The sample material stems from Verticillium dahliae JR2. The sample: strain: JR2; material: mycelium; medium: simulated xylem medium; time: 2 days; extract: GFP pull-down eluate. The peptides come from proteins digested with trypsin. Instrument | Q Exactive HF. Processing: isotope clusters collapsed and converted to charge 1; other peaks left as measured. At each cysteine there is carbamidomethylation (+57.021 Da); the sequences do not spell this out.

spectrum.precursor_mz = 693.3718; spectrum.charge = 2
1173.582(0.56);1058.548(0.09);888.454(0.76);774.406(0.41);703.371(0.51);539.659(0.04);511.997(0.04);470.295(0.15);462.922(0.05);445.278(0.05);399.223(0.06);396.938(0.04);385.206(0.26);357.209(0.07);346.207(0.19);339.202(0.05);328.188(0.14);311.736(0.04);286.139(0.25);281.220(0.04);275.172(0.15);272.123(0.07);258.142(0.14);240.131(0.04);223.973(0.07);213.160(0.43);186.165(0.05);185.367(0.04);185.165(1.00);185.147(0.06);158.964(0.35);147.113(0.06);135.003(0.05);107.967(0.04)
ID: IVDGINAGSNVAQK
ID confidence: high
Intensity explained: 80%
Bonds covered: 10 of 13
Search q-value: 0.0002
Precursor neutral mass: 1384.729 Da
Identified fragments: y1 +K 147.113; y2 +Q 275.172; y3 +A 346.207; y4 +V 445.278; y7 +GSN 703.371; y8 +A 774.406; y9 +N 888.454; y11 +GI 1058.548; y12 +D 1173.582; b2 +IV 213.160; b3 +D 328.188; b4 +G 385.206; y2-NH3 258.142; a2 185.165; internal VDG 272.123; internal DGI 286.139